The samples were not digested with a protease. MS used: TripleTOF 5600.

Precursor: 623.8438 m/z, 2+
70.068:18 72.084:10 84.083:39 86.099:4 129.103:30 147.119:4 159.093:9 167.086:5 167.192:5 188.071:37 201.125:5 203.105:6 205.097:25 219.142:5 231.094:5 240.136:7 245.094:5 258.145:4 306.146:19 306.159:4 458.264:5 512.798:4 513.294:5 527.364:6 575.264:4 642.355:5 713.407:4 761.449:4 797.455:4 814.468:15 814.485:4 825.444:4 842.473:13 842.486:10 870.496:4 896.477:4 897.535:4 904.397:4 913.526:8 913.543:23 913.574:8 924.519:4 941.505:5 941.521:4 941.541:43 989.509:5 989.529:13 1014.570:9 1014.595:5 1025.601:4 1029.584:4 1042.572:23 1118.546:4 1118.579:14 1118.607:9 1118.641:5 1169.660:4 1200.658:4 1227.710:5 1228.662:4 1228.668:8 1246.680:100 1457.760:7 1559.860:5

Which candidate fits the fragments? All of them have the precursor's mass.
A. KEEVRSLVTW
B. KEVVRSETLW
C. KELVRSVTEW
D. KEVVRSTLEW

A = KEEVRSLVTW. b and y ions with a match: 8 for A, 5 for B, 6 for C and 6 for D.

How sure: 99%
Assignments:
1246.680,precursor
941.541,b8
205.097,y1
913.543,a8
306.146,y2
1118.579,y9
989.529,y8
842.473,b7
842.486,y7-H2O
159.093,imm W
240.136,b2-H2O
642.355,b5
258.145,b2
924.519,b8-NH3
86.099,imm L/I
825.444,b7-NH3
512.798,b9-H2O++